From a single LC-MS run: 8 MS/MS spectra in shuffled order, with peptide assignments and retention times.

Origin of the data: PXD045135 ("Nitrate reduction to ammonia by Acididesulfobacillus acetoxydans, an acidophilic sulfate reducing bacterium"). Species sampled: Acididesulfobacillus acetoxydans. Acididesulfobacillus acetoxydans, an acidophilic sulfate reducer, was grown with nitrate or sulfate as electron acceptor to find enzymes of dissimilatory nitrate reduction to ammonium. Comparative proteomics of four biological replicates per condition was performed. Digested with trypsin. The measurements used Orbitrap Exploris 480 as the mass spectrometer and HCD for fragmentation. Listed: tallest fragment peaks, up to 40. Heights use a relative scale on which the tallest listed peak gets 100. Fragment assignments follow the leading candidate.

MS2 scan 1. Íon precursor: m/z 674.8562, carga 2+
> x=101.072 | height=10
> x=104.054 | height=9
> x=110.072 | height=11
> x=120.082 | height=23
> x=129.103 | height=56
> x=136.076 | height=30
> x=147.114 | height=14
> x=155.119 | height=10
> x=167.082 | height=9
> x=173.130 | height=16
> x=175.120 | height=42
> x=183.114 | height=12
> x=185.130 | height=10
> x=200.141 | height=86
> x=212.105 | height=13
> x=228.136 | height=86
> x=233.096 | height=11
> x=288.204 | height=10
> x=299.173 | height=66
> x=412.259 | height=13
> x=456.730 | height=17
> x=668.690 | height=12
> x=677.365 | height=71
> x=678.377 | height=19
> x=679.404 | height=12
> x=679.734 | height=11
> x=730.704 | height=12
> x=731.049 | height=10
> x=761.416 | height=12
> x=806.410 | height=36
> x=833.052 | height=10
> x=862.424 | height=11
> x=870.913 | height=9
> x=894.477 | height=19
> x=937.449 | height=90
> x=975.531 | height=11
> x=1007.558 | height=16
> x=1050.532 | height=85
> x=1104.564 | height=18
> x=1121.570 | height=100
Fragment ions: {"1121.57": "y9", "937.45": "y7", "228.14": "b2", "200.14": "a2", "1050.53": "y8", "677.37": "y5", "299.17": "b3", "175.12": "y1", "806.41": "y6", "136.08": "imm Y", "412.26": "b4", "185.13": "int(LA)", "104.05": "imm M"}
Proposed peptide: NLALMEPYLER
Assignment confidence: near certain
RT: 31.6 min

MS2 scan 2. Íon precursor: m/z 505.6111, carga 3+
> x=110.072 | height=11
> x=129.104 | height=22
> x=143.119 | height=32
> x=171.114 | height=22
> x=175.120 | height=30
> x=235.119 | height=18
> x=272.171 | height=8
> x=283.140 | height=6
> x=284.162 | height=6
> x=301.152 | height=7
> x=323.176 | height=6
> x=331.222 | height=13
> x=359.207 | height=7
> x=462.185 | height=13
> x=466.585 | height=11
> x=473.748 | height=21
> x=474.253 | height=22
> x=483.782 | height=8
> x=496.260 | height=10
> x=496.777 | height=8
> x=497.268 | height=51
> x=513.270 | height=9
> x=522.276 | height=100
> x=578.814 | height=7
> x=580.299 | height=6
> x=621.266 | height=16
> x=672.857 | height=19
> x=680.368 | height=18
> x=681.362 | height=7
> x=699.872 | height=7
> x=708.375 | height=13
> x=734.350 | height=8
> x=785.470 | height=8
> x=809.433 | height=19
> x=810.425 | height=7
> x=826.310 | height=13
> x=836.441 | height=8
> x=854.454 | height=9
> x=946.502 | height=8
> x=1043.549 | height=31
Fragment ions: {"522.28": "y9 2+", "143.12": "a2", "1043.55": "y9", "175.12": "y1", "474.25": "y8 2+ isotope", "171.11": "b2", "473.75": "y8 2+", "809.43": "y7", "672.86": "y12 2+", "235.12": "int(PH)", "708.38": "y13 2+", "110.07": "imm H", "496.26": "y4", "513.27": "y9-H2O 2+", "272.17": "y2", "946.50": "y8", "699.87": "y13-NH3 2+", "359.21": "y3", "578.81": "b11 2+"}
Proposed peptide: VATSIPHEALHSPR
Assignment confidence: near certain
RT: 12.0 min

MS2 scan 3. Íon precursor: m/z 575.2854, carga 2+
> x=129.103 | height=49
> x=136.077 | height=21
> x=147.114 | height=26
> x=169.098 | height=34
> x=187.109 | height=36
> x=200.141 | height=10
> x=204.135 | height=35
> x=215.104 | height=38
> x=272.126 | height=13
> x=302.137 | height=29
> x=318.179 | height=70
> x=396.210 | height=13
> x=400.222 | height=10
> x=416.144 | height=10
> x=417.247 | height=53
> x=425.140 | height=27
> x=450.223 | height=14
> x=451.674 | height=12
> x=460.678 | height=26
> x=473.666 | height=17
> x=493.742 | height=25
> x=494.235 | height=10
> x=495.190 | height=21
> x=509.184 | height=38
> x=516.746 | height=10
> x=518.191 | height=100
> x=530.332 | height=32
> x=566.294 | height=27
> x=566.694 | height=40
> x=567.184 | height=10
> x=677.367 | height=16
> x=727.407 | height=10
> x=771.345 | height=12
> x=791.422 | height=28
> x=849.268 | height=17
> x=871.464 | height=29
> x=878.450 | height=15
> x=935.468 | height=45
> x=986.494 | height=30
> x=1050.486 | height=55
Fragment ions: {"318.18": "y3", "1050.49": "y10", "417.25": "y4", "129.10": "y1-H2O", "935.47": "y9", "215.10": "b2", "187.11": "a2", "204.14": "y2", "530.33": "y5", "986.49": "y10-CH4SO", "871.46": "y9-CH4SO", "791.42": "y7", "147.11": "y1", "677.37": "y6", "878.45": "y8", "272.13": "b3", "396.21": "y7 2+", "516.75": "y10-H2O 2+", "400.22": "y4-NH3"}
Proposed peptide: VDGSNM[+15.9949]IVNGK
Assignment confidence: near certain
RT: 7.8 min

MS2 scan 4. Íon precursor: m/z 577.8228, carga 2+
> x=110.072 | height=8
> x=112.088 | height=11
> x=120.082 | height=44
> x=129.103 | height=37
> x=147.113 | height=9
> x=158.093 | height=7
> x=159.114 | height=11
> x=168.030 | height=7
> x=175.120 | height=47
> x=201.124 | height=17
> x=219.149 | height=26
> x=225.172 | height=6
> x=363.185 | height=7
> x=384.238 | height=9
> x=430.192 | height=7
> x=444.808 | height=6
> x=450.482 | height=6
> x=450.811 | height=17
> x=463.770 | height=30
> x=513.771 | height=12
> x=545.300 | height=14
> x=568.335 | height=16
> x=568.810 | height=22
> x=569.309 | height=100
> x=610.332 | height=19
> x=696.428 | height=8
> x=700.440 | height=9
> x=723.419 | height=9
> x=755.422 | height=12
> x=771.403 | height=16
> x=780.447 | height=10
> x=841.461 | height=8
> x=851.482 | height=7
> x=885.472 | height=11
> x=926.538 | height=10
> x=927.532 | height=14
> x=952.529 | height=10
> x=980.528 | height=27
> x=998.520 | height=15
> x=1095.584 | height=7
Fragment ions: {"569.31": "precursor-NH3 2+", "175.12": "y1", "980.53": "b9", "568.81": "precursor-H2O 2+", "610.33": "b5", "771.40": "y7", "998.52": "y9", "545.30": "y5", "112.09": "imm R-NH3", "780.45": "b7", "952.53": "a9", "723.42": "b6", "384.24": "b3", "158.09": "y1-NH3", "851.48": "b8"}
Proposed peptide: RLNPEIGAER
Assignment confidence: near certain
RT: 10.2 min

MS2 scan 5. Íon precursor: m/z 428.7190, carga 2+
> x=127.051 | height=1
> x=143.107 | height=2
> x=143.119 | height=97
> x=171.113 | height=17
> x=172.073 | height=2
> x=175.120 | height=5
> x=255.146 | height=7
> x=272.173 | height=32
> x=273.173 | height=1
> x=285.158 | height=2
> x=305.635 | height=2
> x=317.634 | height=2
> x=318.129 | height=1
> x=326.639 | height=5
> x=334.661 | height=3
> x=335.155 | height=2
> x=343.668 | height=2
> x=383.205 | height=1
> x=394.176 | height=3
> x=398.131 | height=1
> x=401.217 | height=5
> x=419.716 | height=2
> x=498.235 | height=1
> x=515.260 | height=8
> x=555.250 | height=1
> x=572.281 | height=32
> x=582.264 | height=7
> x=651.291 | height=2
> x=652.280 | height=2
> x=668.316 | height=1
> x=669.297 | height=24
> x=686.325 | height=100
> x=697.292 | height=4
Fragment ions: {"686.33": "y6", "143.12": "a2", "572.28": "y5", "272.17": "y2", "669.30": "y6-NH3", "171.11": "b2", "515.26": "y4", "255.15": "y2-NH3", "401.22": "y3", "175.12": "y1", "334.66": "y6-H2O 2+", "172.07": "int(NG)", "285.16": "b3", "419.72": "precursor-H2O 2+", "335.16": "y6-NH3 2+", "343.67": "y6 2+", "498.24": "y4-NH3", "383.21": "y3-H2O", "668.32": "y6-H2O", "555.25": "y5-NH3"}
Proposed peptide: GINGNEPR
Assignment confidence: near certain
RT: 5.6 min

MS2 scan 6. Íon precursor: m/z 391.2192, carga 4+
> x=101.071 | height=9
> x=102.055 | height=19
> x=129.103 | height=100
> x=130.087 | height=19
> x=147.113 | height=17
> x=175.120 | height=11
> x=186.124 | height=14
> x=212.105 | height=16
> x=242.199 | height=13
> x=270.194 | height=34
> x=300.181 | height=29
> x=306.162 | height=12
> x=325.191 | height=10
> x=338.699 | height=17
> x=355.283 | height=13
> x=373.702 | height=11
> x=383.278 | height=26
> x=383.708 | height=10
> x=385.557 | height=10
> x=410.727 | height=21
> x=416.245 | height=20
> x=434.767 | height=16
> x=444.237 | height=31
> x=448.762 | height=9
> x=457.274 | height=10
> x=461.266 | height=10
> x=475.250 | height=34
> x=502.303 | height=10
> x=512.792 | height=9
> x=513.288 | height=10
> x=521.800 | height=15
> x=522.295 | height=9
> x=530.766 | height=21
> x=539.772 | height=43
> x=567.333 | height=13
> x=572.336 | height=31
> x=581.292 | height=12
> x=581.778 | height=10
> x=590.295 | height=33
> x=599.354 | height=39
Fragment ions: {"539.77": "y8 2+", "270.19": "b2", "475.25": "y7 2+", "590.30": "y9 2+", "383.28": "b3", "410.73": "y6 2+", "530.77": "y8-H2O 2+", "102.06": "imm E", "242.20": "a2", "355.28": "a3", "306.16": "y2", "581.29": "y9-H2O 2+", "175.12": "y1", "581.78": "y9-NH3 2+"}
Proposed peptide: RIITEETRKEMR
Assignment confidence: near certain
Likely also present: RTWKPNLQK, charge 3, m/z 390.90; its peaks: y1 147.11, b3 444.24, y4 502.30, b4 572.34, y5 599.35
RT: 10.7 min

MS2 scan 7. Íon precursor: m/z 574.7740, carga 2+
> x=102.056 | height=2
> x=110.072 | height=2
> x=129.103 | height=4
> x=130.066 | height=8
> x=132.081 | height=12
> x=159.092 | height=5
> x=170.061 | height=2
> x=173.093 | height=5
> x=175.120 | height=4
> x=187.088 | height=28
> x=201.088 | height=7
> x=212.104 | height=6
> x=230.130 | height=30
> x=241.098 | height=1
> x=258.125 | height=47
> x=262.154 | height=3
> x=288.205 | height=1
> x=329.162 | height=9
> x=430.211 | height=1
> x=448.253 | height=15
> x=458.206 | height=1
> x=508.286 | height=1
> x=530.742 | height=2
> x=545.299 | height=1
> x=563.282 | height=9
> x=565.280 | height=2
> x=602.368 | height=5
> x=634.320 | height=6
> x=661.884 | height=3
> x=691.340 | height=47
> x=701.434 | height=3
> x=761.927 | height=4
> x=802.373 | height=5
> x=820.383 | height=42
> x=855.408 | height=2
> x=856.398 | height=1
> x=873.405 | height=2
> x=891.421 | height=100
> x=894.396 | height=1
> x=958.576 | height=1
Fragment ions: {"891.42": "y9", "258.13": "b2", "691.34": "y7", "820.38": "y8", "230.13": "a2", "448.25": "y4", "563.28": "y5", "329.16": "b3", "634.32": "y6", "159.09": "imm W", "802.37": "y8-H2O", "175.12": "y1", "262.15": "y2", "873.41": "y9-H2O", "530.74": "y10-NH3 2+", "102.06": "imm E", "430.21": "a4", "458.21": "b4"}
Proposed peptide: AWAEGADSVSR
Assignment confidence: near certain
Likely also present: AEAEHQVEKVGKELR, charge 3, m/z 574.98; its peaks: b2 201.09, y2 288.21, y5 602.37, y6 701.43, b8 894.40, y8 958.58
RT: 13.5 min

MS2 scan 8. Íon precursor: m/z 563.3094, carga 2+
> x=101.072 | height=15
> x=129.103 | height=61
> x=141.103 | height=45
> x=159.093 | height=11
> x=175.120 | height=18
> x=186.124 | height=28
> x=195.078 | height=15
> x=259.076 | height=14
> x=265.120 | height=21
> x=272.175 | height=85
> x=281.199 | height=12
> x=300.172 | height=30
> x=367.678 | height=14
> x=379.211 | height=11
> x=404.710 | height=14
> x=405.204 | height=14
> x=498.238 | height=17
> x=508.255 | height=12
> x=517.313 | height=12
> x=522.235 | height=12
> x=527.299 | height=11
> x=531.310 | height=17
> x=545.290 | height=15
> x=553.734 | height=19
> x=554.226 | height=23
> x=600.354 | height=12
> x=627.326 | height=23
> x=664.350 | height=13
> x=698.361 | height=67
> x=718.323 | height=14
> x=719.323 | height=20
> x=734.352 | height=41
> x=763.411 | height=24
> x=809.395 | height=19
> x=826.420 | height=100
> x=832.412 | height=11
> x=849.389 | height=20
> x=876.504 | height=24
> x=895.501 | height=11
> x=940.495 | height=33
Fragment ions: {"940.50": "y7", "186.12": "b2", "876.50": "y7-CH4SO", "763.41": "y6-CH4SO", "175.12": "y1", "531.31": "precursor-CH4SO 2+", "101.07": "imm Q", "405.20": "y6-H2O 2+", "664.35": "y5", "281.20": "b3-H2O", "600.35": "y5-CH4SO", "517.31": "y4"}
Proposed peptide: GKLYM[+15.9949]LQTR
Assignment confidence: near certain
RT: 12.1 min